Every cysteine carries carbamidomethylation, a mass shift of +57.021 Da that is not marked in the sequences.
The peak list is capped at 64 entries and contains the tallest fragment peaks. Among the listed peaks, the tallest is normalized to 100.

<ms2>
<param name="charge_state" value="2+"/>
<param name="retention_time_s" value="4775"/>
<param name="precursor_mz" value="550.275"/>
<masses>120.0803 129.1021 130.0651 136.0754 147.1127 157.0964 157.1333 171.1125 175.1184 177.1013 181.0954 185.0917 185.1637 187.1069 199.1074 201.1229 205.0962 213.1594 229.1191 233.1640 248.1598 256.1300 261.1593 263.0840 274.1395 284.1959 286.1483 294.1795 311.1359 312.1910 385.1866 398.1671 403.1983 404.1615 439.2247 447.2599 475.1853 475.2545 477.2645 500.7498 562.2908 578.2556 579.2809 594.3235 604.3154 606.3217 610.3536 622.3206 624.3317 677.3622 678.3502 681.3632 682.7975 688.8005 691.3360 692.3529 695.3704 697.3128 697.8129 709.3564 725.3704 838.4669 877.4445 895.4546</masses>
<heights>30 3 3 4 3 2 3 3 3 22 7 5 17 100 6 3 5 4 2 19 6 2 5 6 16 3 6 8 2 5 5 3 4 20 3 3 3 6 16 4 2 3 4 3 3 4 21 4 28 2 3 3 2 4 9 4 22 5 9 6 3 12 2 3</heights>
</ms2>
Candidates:
#1 GFPTIYFSPA (60%)
#2 none of these (40%)
Interpreted peaks:
187.1069 y2
120.0803 imm(F)
177.1013 a2
274.1395 y3
294.1795 internal PTI-H2O
709.3564 internal PTIYFS
475.2545 internal PTIY
312.1910 internal PTI
205.0962 b2
385.1866 b4-H2O
136.0754 imm(Y)
622.3206 internal PTIYF
403.1983 b4
895.4546 y8
398.1671 internal YFS
256.1300 y3-H2O
877.4445 y8-H2O

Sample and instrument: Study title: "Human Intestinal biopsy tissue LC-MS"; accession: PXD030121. organism=Homo sapiens. Conditions of this sample: material: colon biopsy tissue; clinical group: severe ulcerative colitis; treatment: none (no infliximab history). Proteins were cut into peptides with trypsin. Recorded with HCD fragmentation (instrument: Orbitrap Exploris 480).